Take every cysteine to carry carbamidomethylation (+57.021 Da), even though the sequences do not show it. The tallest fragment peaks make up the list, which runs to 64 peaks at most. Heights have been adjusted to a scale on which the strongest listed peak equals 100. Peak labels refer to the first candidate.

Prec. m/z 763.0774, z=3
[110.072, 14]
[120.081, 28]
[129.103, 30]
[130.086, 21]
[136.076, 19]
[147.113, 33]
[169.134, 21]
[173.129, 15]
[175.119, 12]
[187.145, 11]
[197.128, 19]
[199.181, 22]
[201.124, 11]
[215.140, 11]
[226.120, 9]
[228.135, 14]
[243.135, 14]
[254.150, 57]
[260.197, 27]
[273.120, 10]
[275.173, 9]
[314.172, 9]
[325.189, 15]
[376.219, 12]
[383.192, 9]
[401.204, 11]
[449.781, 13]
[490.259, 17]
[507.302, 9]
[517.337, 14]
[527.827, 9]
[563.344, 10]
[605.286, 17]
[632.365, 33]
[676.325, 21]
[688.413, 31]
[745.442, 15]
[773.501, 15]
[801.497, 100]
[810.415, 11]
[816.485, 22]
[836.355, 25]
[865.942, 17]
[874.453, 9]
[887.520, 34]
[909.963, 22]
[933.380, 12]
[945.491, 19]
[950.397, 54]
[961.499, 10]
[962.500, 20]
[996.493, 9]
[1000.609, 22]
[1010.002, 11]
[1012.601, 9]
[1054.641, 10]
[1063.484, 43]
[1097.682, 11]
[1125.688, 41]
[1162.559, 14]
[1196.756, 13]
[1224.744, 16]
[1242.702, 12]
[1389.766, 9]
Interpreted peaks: y1 at 147.11, y3 at 275.17, y4 at 376.22, y5 at 490.26, y6 at 605.29, y7 at 676.33, y8 at 836.36, y9 at 950.40, y10 at 1063.48, y11 at 1162.56, b6 at 688.41, b7 at 801.50, b8++ at 449.78, b10 at 1054.64, b10++ at 527.83, b11 at 1125.69, b11++ at 563.34, b12 at 1224.74, y1-H2O at 129.10, y1-NH3 at 130.09, y2-NH3 at 201.12, y9-NH3 at 933.38, a7 at 773.50, a11 at 1097.68, a12 at 1196.76, PV-CO internal at 169.13, TL-CO internal at 187.15, PV internal at 197.13, TL internal at 215.14, IN internal at 228.14, PVG internal at 254.15, NTG internal at 273.12, PVGA internal at 325.19, immonium F at 120.08
Interpretation: FRVTLALPVGAVINCADNTGAK 0.99
Chemical formula: C100H167N29O30S; Calculated monoisotopic mass: 2286.2154 Da; Explained intensity: 62%; Bond coverage: 14 of 21; Protein match: Large ribosomal subunit protein uL14 (DPMN_058210, A0A9D4C1P8); Location: 14-35; Observed mass: 2286.210 Da

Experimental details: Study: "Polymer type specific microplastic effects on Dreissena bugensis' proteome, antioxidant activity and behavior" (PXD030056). The biological material was derived from Dreissena rostriformis bugensis. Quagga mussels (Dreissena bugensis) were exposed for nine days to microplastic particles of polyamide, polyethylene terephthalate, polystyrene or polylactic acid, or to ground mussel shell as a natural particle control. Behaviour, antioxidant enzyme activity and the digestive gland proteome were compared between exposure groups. Sample conditions: material: digestive gland. Peptides were produced with trypsin as the protease. The measurements were made on Q Exactive HF-X.